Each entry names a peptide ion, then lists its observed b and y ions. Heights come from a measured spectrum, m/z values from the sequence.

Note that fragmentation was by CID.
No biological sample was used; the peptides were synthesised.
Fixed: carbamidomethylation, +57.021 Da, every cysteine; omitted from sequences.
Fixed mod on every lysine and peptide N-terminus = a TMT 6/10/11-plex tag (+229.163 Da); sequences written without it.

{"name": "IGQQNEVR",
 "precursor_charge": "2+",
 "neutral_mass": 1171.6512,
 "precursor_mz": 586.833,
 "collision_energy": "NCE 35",
 "masses": [998.547,899.478,830.411,773.390,770.436,656.393,645.331,528.334,517.273,403.230,400.276,343.254,274.187,175.119],
 "heights": [0.220,1.000,0.470,0.040,0.110,0.150,0.030,0.150,0.050,0.020,0.060,0.170,0.640,0.070],
 "annotation": ["b7","b6","y7","y6","b5","b4","y5","b3","y4","y3","b2","b1","y2","y1"]}

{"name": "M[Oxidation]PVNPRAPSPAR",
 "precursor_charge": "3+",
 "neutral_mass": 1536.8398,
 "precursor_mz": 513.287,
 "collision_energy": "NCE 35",
 "masses": [682.371,598.331,581.328,527.294,483.267],
 "heights": [1.000,0.600,0.600,0.200,0.600],
 "annotation": ["b11 2+","y6","y11 2+","y5","y9 2+"]}